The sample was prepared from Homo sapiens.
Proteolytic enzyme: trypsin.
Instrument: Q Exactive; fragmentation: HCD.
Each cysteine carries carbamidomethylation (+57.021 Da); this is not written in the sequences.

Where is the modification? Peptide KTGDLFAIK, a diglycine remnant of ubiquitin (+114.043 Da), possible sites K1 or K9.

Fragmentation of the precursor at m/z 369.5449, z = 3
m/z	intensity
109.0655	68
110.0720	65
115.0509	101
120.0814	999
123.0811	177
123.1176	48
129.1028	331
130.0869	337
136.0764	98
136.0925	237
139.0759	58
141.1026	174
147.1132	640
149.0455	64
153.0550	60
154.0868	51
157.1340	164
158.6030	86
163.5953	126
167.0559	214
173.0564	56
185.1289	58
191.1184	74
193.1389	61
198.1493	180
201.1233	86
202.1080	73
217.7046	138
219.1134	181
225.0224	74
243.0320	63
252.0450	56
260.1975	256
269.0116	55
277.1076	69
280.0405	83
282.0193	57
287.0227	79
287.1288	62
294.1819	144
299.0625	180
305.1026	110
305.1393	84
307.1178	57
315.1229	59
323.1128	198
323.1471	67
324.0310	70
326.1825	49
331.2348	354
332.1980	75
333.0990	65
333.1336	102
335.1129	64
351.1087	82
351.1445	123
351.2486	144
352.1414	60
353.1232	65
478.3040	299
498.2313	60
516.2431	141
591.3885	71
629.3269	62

The modification lies on K1, hence K(gg)TGDLFAIK. y1 at 147.1132, y3 at 331.2348 and y4 at 478.3040 will fit K1 but will not fit K9.

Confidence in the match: 99%
Ions assigned:
147.1132: y1
260.1975: y2
331.2348: y3
478.3040: y4
591.3885: y5
516.2431: b4
629.3269: b5
129.1028: y1-H2O
130.0869: y1-NH3
326.1825: b2-H2O
163.5953: b2-H2O++
498.2313: b4-H2O
332.1980: int. LFA
120.0814: immonium F